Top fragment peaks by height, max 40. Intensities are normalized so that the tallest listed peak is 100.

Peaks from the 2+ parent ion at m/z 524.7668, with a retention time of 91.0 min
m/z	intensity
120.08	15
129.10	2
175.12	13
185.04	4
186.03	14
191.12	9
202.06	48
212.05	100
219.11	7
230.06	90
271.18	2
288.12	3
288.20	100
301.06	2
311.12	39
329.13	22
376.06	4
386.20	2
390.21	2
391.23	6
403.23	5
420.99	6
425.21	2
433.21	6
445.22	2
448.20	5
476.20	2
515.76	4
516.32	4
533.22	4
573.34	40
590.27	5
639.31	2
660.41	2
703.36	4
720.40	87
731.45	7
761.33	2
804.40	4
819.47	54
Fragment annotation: [(175.12, "y1 +R"), (288.20, "y2 +I"), (516.32, "y4 +VE"), (573.34, "y5 +G"), (804.40, "y7 +C(pam)G"), (476.20, "b4"), (533.22, "b5 +G"), (761.33, "b7 +VE"), (271.18, "y2-NH3"), (448.20, "a4"), (515.76, "precursor-H2O++")]
Assignment: LMC(pam)GGVEIR [highly likely, 95%]
PTMs: propionamide on C3
Formula: C43H77N13O13S2
Theoretical neutral mass: 1047.5205 Da
Share of listed intensity explained: 24%
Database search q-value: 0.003
Stretches of unproven order: L1-M2, C3-G4, V6-E7

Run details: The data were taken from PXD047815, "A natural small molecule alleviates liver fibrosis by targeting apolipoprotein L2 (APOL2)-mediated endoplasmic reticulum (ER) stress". The sample material stems from Homo sapiens. Sample details: strain: LX-2; material: cell lysate; treatment: TGF-β1. Proteins were subjected to digestion with trypsin. Peptides were fragmented with HCD and the spectra were recorded on Q Exactive.